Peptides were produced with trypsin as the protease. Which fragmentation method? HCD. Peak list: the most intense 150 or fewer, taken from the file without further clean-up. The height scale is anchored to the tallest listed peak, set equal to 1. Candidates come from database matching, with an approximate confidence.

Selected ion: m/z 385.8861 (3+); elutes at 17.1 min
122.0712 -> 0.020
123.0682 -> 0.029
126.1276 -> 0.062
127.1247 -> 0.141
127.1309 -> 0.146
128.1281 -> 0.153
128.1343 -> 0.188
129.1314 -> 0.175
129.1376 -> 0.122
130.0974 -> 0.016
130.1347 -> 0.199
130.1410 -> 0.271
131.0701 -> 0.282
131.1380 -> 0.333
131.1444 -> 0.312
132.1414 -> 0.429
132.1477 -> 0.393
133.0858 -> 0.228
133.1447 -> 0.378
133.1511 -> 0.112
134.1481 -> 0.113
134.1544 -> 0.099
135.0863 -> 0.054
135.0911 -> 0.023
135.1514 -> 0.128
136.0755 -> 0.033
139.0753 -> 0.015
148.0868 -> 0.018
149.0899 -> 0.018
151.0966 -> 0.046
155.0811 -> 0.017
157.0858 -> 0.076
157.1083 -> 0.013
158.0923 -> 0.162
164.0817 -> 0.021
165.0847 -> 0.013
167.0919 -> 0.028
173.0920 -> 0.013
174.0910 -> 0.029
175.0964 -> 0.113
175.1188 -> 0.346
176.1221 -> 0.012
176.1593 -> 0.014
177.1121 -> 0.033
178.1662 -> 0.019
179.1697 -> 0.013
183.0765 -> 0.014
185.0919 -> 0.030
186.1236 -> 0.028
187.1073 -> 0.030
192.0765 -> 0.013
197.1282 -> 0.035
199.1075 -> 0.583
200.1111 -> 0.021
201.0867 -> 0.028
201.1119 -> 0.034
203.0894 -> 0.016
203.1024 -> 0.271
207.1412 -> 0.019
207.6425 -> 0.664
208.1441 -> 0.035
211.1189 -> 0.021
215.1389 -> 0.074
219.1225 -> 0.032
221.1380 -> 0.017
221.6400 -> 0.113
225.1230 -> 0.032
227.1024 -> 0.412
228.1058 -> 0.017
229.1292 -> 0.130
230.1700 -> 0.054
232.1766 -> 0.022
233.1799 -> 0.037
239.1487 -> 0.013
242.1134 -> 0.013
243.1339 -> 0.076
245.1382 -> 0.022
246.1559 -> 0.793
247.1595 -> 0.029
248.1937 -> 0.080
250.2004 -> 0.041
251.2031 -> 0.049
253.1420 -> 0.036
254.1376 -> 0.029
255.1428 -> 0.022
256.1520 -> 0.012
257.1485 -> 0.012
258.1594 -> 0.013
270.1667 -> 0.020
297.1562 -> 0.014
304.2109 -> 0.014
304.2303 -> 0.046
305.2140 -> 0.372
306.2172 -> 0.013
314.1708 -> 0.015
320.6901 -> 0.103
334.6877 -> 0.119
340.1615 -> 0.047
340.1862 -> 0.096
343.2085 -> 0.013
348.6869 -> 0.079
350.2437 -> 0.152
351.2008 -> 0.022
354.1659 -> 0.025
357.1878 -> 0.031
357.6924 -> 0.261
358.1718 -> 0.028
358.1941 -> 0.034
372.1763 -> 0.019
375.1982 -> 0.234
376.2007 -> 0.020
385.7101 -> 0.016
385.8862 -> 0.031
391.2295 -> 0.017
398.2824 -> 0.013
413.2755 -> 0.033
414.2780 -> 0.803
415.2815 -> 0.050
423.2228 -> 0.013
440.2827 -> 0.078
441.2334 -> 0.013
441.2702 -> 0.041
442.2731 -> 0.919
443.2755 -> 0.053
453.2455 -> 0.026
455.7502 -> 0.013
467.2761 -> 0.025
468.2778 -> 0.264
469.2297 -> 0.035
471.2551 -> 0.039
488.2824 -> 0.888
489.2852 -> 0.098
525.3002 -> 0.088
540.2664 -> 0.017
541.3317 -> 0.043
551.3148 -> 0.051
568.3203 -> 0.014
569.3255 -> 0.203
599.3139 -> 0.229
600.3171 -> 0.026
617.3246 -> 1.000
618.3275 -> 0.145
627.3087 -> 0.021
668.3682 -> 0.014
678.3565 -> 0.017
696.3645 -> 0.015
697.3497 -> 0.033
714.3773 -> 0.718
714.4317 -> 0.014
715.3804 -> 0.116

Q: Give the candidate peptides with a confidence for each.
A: [TMTpro]-HPELEAR [0.99]

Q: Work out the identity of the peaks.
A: 175.12 = y1+ +R | 246.16 = y2+ +A | 375.20 = y3+ +E | 488.28 = y4+ +L | 617.32 = y5+ +E | 714.38 = y6+ +P | 357.69 = y6++ | 442.27 = b1+ +[TMTpro]-H | 221.64 = b1++ | 270.17 = b2++ +P | 668.37 = b3+ +E | 334.69 = b3++ | 391.23 = b4++ +L | 455.75 = b5++ +E | 157.11 = y1-H2O+ | 158.09 = y1-NH3+ | 229.13 = y2-NH3+ | 357.19 = y3-H2O+ | 358.17 = y3-NH3+ | 471.26 = y4-NH3+ | 599.31 = y5-H2O+ | 696.36 = y6-H2O+ | 697.35 = y6-NH3+ | 348.69 = y6-H2O++ | 414.28 = a1+ | 385.89 = prec+++ | 173.09 = internal-EA-CO | 183.08 = internal-EA-H2O | 199.11 = internal-PE-CO | 201.09 = internal-EA | 215.14 = internal-EL-CO | 225.12 = internal-EL-H2O | 227.10 = internal-PE | 243.13 = internal-EL | 314.17 = internal-LEA | 340.19 = internal-PEL | 354.17 = internal-ELE-H2O | 372.18 = internal-ELE | 469.23 = internal-PELE | 540.27 = internal-PELEA | 305.21 = tag ion | 126.13 = reporter | 127.12 = reporter | 127.13 = reporter | 128.13 = reporter | 128.13 = reporter | 129.13 = reporter | 129.14 = reporter | 130.13 = reporter | 130.14 = reporter | 131.14 = reporter | 131.14 = reporter | 132.14 = reporter | 132.15 = reporter | 133.14 = reporter | 133.15 = reporter | 134.15 = reporter | 134.15 = reporter | 135.15 = reporter | 176.12 = y1+ iso1 | 200.11 = internal-PE-CO iso1 | 228.11 = internal-PE iso1 | 247.16 = y2+ iso1 | 306.22 = tag ion iso1 | 358.19 = y6++ iso1 | 376.20 = y3+ iso1 | 415.28 = a1+ iso1 | 443.28 = b1+ iso1 | 489.29 = y4+ iso1 | 600.32 = y5-H2O+ iso1 | 618.33 = y5+ iso1 | 715.38 = y6+ iso1

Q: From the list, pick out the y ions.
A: y1, y2, y3, y4, y5 and y6.

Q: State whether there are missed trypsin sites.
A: None present.

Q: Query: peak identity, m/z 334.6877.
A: The identity of the m/z 334.6877 peak is b3++: the first 3 residues (HPE), charge 2+.

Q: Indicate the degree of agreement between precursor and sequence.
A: Theoretical m/z 385.8862; mass error -0.3 ppm.